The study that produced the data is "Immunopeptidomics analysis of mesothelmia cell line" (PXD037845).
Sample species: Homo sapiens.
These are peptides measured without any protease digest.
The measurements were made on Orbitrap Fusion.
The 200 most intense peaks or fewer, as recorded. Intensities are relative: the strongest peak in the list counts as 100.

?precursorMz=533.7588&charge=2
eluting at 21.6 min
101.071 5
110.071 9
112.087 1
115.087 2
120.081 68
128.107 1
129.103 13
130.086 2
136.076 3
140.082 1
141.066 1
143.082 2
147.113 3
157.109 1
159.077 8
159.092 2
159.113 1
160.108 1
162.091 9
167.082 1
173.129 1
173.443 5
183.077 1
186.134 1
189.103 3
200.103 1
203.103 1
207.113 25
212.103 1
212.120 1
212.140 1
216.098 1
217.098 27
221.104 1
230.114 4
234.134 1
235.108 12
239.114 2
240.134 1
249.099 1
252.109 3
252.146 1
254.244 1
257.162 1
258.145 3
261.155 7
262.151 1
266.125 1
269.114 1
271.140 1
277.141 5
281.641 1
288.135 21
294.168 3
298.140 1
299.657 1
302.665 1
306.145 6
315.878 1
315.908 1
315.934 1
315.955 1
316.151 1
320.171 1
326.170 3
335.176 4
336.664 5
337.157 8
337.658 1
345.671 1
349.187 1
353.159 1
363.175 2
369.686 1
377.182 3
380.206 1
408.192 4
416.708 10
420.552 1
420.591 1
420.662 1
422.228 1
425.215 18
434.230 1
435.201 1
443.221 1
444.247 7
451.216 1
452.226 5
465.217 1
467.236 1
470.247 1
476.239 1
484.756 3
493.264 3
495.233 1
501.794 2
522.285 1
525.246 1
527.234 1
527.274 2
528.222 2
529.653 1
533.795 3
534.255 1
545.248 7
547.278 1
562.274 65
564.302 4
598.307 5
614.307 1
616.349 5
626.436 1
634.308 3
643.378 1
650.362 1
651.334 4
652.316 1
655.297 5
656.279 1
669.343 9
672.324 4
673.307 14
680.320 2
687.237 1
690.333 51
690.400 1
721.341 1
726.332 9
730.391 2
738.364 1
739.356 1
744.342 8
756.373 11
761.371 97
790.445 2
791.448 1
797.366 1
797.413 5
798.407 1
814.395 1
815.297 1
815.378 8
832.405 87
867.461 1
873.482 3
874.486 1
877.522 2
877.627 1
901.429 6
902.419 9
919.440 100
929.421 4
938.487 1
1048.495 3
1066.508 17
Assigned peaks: 269.11 -> y2 +SY, 425.22 -> y3 +R, 562.27 -> y4 +H, 281.64 -> y4^2+, 690.33 -> y5 +Q, 345.67 -> y5^2+, 761.37 -> y6 +A, 832.41 -> y7 +A, 416.71 -> y7^2+, 919.44 -> y8 +S, 235.11 -> b2 +FS, 306.15 -> b3 +A, 377.18 -> b4 +A, 798.41 -> b7 +QHR, 443.22 -> b8^2+ +S, 408.19 -> y3-17, 545.25 -> y4-17, 672.32 -> y5-18, 673.31 -> y5-17, 336.66 -> y5-18^2+, 337.16 -> y5-17^2+, 744.34 -> y6-17, 814.40 -> y7-18, 815.38 -> y7-17, 901.43 -> y8-18, 902.42 -> y8-17, 451.22 -> y8-18^2+, 217.10 -> b2-18, 288.14 -> b3-18, 207.11 -> a2, 349.19 -> a4, 525.25 -> precursor-17^2+, 1066.51 -> precursor, 115.09 -> AA-28 internal, 141.07 -> SA-18 internal, 143.08 -> AA internal, 159.08 -> SA internal, 200.10 -> AQ internal, 212.10 -> SAA-18 internal, 230.11 -> SAA internal, 266.13 -> QH internal, 271.14 -> AAQ internal, 294.17 -> HR internal, 422.23 -> QHR internal, 493.26 -> AQHR internal, 101.07 -> Imm-Q, 110.07 -> Imm-H, 112.09 -> Imm-R-17, 120.08 -> Imm-F, 136.08 -> Imm-Y, 337.66 -> y5-17^2+ 13C
Match: FSAAQHRSY
Confidence: 99%
Other candidates: none found
PTMs: none | Molecular formula: C47H67N15O14 | Monoisotopic mass: 1065.4992 Da | Mass error: +3.6 ppm | Explained intensity: 76% | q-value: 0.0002 | Protein match: ER membrane protein complex subunit 5 (MMGT1, Q8N4V1) | Residues: 22-30 | Organism: Homo sapiens | Order taken from the database: none